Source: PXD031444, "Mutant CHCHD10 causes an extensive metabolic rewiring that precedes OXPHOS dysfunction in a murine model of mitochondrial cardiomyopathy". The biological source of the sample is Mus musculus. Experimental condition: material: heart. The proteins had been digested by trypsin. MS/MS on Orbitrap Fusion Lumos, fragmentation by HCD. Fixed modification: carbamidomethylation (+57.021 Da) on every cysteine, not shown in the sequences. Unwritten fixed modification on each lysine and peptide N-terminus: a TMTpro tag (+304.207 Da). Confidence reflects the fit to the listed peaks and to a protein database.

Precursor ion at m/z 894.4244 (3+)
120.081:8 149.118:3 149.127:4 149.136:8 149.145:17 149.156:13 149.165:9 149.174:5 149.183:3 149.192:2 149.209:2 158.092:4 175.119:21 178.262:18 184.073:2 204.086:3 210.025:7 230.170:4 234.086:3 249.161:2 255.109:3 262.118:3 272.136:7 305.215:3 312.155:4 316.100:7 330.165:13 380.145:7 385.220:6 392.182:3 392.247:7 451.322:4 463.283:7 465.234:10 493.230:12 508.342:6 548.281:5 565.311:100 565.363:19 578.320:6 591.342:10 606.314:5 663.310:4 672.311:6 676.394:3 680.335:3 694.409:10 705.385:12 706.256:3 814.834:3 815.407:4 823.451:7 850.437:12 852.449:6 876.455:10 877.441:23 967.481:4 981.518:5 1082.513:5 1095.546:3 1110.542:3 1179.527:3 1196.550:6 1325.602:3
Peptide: SAQNFDDNFNENGTEEGGK
Match confidence: 0.99
Mods: only the fixed ones
Elemental formula: C100[13C]14H171N27[15N]4O43
Calculated monoisotopic mass: 2680.2498 Da
Mass error: +0.6 ppm
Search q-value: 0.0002
Organism: Mus musculus
Observed mass: 2680.251 Da
Assigned peaks: y1 (451.322), y2 (508.342), y3 (565.363), y4 (694.409), y5 (823.451), y7 (981.518), y8(2+) (548.281), b1 (392.247), b2 (463.283), b3 (591.342), b4 (705.385), b5 (852.449), b6 (967.481), b7 (1082.513), b8 (1196.550), y4-H2O (676.394), b8-NH3 (1179.527), b9-H2O (1325.602), immonium F (120.081), tag ion (305.215)